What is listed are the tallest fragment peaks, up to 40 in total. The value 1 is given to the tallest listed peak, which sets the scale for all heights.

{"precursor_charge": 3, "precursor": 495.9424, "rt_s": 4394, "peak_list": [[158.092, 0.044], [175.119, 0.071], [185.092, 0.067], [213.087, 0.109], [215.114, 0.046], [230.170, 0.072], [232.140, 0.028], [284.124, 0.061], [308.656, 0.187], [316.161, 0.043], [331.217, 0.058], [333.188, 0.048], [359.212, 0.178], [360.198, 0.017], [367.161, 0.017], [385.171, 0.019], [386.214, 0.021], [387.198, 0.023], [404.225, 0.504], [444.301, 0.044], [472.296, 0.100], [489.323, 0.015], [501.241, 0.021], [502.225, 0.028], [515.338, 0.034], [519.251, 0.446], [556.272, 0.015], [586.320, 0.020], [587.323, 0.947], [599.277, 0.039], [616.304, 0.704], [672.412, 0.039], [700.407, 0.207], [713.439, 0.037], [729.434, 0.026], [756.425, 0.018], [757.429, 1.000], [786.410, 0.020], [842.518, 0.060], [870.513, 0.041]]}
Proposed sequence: (tmt)-EIDIGIPDATGR (0.99)
Chemical formula: C61[13C]4H109N16[15N]O22 | Calculated monoisotopic mass: 1484.8038 Da | Mass error: +1.1 ppm | Matched intensity: 97% | Cleavages seen: 11 of 11 | Neutral mass: 1484.805 Da
Assignments:
| m/z | ion |
|---|---|
| 158.092 | y1-NH3 |
| 175.119 | y1 |
| 185.092 | internal PD-CO |
| 213.087 | internal PD |
| 215.114 | y2-NH3 |
| 230.170 | intact tag |
| 232.140 | y2 |
| 284.124 | internal PDA |
| 308.656 | y6(2+) |
| 316.161 | y3-NH3 |
| 331.217 | a1 |
| 333.188 | y3 |
| 359.212 | b1 |
| 385.171 | internal PDAT |
| 386.214 | y4-H2O |
| 387.198 | y4-NH3 |
| 404.225 | y4 |
| 444.301 | a2 |
| 472.296 | b2 |
| 501.241 | y5-H2O |
| 502.225 | y5-NH3 |
| 519.251 | y5 |
| 587.323 | b3 |
| 599.277 | y6-NH3 |
| 616.304 | y6 |
| 672.412 | a4 |
| 700.407 | b4 |
| 729.434 | a5 |
| 757.429 | b5 |
| 786.410 | y8 |
| 842.518 | a6 |
| 870.513 | b6 |

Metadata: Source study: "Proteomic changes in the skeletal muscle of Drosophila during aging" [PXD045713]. Origin (species): Drosophila melanogaster. Recorded for this sample: run type: fraction series; strain: w1118; material: thorax (skeletal muscle), male; mixed conditions: age 1 week and 8 weeks; fraction: 9. Proteolysis: trypsin. Instrument: Orbitrap Fusion, HCD.